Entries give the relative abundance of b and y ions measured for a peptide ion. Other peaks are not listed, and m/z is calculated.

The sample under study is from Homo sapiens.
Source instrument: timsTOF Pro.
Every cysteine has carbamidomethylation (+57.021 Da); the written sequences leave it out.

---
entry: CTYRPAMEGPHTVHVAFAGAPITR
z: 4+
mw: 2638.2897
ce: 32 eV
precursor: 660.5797
peaks:
  243.655: 45  # y4^2
  389.251: 42  # y3
  440.694: 89  # b7^2
  486.303: 69  # y4
  533.726: 77  # b9^2
  557.341: 15  # y5
  570.320: 34  # y11^2
  581.250: 33  # b4
  582.252: 14  # b10^2
  614.362: 100  # y6
  650.782: 37  # b11^2
  685.399: 47  # y7
  701.306: 69  # b12^2
  749.340: 14  # b6
  750.840: 60  # b13^2
  819.369: 77  # b14^2
  832.468: 58  # y8
  868.903: 42  # b15^2
  903.505: 50  # y9
  904.422: 14  # b16^2
  1002.573: 23  # y10
  1009.423: 26  # b8
  1041.985: 20  # b19^2
  1066.444: 28  # b9
  1139.632: 7  # y11
  1637.731: 7  # b14

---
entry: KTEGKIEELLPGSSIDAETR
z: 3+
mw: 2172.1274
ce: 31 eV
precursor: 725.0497
peaks:
  514.785: 99  # b9^2
  516.751: 100  # y10^2
  544.309: 54  # b5
  571.327: 82  # b10^2
  573.293: 54  # y11^2
  591.273: 25  # y5
  657.393: 28  # b6
  691.880: 52  # b13^2
  878.421: 68  # y8
  915.478: 13  # b8
  1028.562: 13  # b9
  1032.496: 88  # y10
  1141.646: 64  # b10

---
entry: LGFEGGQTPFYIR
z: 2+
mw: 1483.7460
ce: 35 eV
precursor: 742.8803
peaks:
  288.203: 51  # y2
  318.181: 21  # b3
  447.224: 50  # b4
  451.266: 20  # y3
  504.245: 41  # b5
  598.335: 34  # y4
  689.325: 45  # b7
  695.388: 100  # y5
  790.373: 44  # b8
  796.435: 33  # y6
  924.494: 30  # y7
  981.515: 10  # y8
  1038.537: 43  # y9
  1167.579: 32  # y10
  1197.557: 9  # b11

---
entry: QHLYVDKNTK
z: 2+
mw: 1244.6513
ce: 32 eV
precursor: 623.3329
peaks:
  266.125: 51  # b2
  362.203: 33  # y3
  379.209: 49  # b3
  490.298: 100  # y4
  542.272: 30  # b4
  605.325: 62  # y5
  641.341: 31  # b5
  704.394: 64  # y6
  756.367: 30  # b6
  867.457: 56  # y7
  884.462: 42  # b7
  980.541: 20  # y8

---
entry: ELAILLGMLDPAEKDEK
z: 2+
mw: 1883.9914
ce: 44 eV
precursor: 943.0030
peaks:
  276.155: 20  # y2
  314.171: 35  # b3
  427.255: 100  # b4
  519.277: 5  # y4
  540.339: 79  # b5
  653.423: 45  # b6
  710.445: 38  # b7
  719.357: 12  # y6
  816.410: 44  # y7
  841.485: 51  # b8
  931.437: 18  # y8
  954.569: 6  # b9
  1044.521: 37  # y9
  1069.596: 20  # b10
  1175.561: 26  # y10
  1232.583: 59  # y11
  1345.667: 25  # y12
  1458.751: 24  # y13
  1609.851: 18  # b15

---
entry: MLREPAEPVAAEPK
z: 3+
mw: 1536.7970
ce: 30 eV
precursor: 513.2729
peaks:
  244.166: 6  # y2
  356.205: 32  # y7^2
  373.208: 14  # y3
  401.233: 31  # b3
  444.245: 9  # y4
  456.245: 39  # y9^2
  462.734: 100  # b8^2
  512.268: 6  # b9^2
  515.282: 35  # y5
  530.276: 33  # b4
  614.351: 14  # y6
  627.328: 33  # b5
  647.344: 7  # y12^2
  696.353: 6  # b13^2
  698.365: 58  # b6
  703.886: 74  # y13^2
  711.404: 14  # y7
  827.408: 66  # b7
  840.446: 20  # y8

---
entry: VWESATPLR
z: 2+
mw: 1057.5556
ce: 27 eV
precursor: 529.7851
peaks:
  286.155: 35  # b2
  385.256: 22  # y3
  415.198: 37  # b3
  486.303: 31  # y4
  557.341: 35  # y5
  573.267: 9  # b5
  644.373: 77  # y6
  674.314: 26  # b6
  773.415: 100  # y7
  884.451: 15  # b8
  959.495: 24  # y8

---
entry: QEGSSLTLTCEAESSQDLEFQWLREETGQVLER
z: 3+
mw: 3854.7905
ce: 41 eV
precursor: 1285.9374
peaks:
  417.246: 100  # y3
  703.326: 17  # b7
  1017.026: 34  # y16^2
  1138.569: 38  # y18^2
  1206.531: 8  # b11
  1290.122: 21  # y21^2
  1470.177: 8  # y24^2
  1520.701: 20  # y25^2
  1577.243: 8  # y26^2

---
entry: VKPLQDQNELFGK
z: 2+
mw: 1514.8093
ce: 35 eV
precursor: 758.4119
peaks:
  228.171: 100  # b2
  325.223: 48  # b3
  351.203: 52  # y3
  464.287: 32  # y4
  566.366: 15  # b5
  593.329: 15  # y5
  681.393: 47  # b6
  707.372: 63  # y6
  835.431: 93  # y7
  950.458: 22  # y8
  1052.537: 40  # b9
  1078.516: 77  # y9
  1191.600: 58  # y10
  1288.653: 90  # y11
  1312.690: 38  # b11